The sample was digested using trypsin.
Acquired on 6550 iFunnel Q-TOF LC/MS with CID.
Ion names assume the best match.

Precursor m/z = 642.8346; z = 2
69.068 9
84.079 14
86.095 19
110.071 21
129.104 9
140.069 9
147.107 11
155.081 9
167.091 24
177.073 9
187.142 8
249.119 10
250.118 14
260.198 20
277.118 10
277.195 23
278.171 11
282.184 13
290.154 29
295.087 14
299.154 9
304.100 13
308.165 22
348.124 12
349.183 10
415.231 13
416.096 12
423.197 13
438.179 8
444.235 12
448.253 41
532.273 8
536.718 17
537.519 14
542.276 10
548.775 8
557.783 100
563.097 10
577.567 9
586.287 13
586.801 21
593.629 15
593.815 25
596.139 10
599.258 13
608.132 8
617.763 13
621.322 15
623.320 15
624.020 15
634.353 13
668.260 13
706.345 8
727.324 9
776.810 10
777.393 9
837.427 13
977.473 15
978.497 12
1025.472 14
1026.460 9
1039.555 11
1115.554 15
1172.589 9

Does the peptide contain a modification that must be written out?
No.

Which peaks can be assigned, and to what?
y10 2+ at 557.783 | y4 at 448.253 | imm. H at 110.071 | y2 at 260.198 | imm. L/I at 86.095 | b6 at 623.320 | b10 at 1025.472 | b4 at 423.197 | y11 2+ at 586.287 | y10-H2O 2+ at 548.775

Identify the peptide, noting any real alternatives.
LGHDSLVDGMLK, probability 99%

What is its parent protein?
Acetyl-CoA acetyltransferase 1 (AACT1, A0A1D8KVU8), residues 143 to 154 (not unique: other genes encoding it, 2).